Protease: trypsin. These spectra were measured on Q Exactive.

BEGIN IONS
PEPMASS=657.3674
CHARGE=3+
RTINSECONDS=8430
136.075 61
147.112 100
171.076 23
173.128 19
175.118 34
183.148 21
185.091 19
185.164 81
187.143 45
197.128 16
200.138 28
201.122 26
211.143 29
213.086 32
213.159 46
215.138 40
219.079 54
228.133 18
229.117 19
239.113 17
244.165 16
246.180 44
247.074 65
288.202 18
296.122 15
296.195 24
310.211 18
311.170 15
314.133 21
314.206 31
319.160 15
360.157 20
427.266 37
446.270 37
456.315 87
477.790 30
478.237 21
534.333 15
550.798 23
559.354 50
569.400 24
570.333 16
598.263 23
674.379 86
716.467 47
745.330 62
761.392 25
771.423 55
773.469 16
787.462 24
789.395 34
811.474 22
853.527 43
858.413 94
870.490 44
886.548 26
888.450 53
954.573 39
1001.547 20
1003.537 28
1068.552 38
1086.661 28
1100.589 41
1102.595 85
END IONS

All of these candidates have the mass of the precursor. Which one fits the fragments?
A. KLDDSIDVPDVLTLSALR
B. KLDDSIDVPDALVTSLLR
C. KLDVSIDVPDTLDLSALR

KLDVSIDVPDTLDLSALR (C). The number of matched b and y ions is 4 for A, 2 for B and 11 for C.

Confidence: very high, 99%
Explained peaks: [(674.379, "y(6)"), (771.423, "b(7)"), (559.354, "y(5)"), (870.490, "b(8)"), (1100.589, "y(10)"), (446.270, "y(4)"), (175.118, "y(1)"), (1003.537, "y(9)"), (787.462, "y(7)"), (550.798, "y(10)^2"), (288.202, "y(2)")]